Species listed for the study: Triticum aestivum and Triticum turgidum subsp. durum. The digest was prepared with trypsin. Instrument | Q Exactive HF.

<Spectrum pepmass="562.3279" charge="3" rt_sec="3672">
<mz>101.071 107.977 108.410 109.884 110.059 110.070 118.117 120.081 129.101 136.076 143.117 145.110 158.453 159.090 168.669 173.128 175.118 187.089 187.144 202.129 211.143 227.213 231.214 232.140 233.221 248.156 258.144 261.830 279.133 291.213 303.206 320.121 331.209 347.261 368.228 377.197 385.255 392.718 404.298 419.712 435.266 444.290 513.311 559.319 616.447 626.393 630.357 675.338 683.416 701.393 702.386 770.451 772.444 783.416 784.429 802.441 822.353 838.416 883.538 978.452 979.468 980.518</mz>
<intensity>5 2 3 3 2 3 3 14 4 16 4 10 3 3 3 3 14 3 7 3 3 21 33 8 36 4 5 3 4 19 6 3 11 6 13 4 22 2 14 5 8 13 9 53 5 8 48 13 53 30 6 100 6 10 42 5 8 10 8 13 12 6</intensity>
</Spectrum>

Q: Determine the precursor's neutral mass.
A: It is 1683.962 Da, since (m/z − 1.00728) × 3 gives that value.

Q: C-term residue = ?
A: R (arginine).

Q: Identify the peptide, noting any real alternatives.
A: [iTRAQ4plex]-SVLDAATISGLQPLR
Confidence: 99%

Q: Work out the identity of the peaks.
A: 101.071 Q immonium | 145.110 cleaved tag | 175.118 y1 | 211.143 internal PL | 232.140 b1 | 258.144 internal ISG | 331.209 b2 | 368.228 y3-NH3 | 385.255 y3 | 444.290 b3 | 513.311 y4 | 559.319 b4 | 626.393 y5 | 630.357 b5 | 683.416 y6 | 701.393 b6 | 770.451 y7 | 784.429 b7-H2O | 802.441 b7 | 883.538 y8